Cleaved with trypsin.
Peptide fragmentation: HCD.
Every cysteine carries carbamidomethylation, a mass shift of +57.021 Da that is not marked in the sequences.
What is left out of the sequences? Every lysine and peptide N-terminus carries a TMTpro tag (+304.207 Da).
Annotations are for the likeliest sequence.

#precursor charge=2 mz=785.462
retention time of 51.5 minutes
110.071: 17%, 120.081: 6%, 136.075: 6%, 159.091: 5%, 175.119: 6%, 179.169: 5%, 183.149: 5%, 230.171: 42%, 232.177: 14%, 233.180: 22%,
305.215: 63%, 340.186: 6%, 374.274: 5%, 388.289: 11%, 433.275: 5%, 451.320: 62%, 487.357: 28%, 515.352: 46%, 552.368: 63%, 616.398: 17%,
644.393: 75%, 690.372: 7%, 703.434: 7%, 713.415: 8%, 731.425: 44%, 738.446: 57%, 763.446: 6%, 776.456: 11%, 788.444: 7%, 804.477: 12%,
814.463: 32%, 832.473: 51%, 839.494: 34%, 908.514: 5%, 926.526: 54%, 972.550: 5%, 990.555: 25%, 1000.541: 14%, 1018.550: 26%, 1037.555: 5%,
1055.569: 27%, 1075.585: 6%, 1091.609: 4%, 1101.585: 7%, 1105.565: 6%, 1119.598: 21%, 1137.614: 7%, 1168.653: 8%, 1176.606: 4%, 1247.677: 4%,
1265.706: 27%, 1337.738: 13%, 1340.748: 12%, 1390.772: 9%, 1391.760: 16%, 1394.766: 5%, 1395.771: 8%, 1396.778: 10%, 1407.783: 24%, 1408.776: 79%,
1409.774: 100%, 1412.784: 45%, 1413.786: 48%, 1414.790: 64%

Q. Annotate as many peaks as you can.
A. 159.09 W immonium | 305.22 cleaved tag | 374.27 a(1) | 451.32 y(1) | 487.36 a(2) | 515.35 b(2) | 552.37 y(2) | 616.40 a(3) | 644.39 b(3) | 703.43 a(4) | 713.42 b(4)-H2O | 731.43 b(4) | 738.45 y(3) | 776.46 p-H2O++ | 804.48 a(5) | 814.46 b(5)-H2O | 832.47 b(5) | 839.49 y(4) | 908.51 y(5)-H2O | 926.53 y(5) | 990.56 a(6) | 1000.54 b(6)-H2O | 1018.55 b(6) | 1037.56 y(6)-H2O | 1055.57 y(6) | 1091.61 a(7) | 1101.59 b(7)-H2O | 1119.60 b(7) | 1168.65 y(7)

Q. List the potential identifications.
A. PLESTWTK 0.99

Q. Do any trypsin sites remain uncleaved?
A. None were missed.